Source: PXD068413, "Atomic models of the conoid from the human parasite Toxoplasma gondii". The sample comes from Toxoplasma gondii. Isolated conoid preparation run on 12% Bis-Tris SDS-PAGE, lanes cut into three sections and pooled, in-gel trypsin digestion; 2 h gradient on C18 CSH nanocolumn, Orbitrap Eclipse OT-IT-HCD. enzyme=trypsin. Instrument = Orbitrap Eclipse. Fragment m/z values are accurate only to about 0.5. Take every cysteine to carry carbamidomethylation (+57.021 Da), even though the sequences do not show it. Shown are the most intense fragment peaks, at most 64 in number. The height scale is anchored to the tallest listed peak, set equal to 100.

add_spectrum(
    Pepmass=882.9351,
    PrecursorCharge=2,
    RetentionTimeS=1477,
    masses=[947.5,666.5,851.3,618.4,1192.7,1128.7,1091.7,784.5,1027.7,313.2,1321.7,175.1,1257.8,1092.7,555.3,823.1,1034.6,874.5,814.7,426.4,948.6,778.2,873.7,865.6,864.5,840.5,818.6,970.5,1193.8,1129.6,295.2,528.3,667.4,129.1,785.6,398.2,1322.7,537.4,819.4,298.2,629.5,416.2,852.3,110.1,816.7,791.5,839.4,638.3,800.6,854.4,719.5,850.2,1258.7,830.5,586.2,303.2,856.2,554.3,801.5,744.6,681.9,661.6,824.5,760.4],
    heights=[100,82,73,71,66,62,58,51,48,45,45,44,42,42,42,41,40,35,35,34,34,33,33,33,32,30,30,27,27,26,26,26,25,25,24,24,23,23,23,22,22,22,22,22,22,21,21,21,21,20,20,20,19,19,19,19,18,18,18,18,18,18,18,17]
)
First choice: AGTTLETGSPMTPAM[Oxidation]KR
Match confidence: 98%
Elemental formula: C72H125N21O26S2; Precursor error: +0.6 ppm; Cleavages seen: 9 of 16; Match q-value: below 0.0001; Source protein: Uncharacterized protein (TGME49_320030, A0A125YRH1); Stretches of unproven order: A1-G2, T3-L5, P10-M11, P13-K16
Labelled peaks:
- y1+, 175.1
- y5+, 618.4
- y6+, 719.5
- y8+, 947.5
- y9+, 1034.6
- y10+, 1091.7
- y11+, 1192.7
- y12+, 1321.7
- y12++, 661.6
- b2+, 129.1
- b9+, 818.6
- y10-H2O++, 537.4
- b4-H2O+, 313.2
- b5-H2O+, 426.4
- b6-H2O+, 555.3
- y2+ or a4+, 303.2
- parent-H2O++, 873.7
- y8+ isotope, 948.6
- y10+ isotope, 1092.7
- y11+ isotope, 1193.8
- y12+ isotope, 1322.7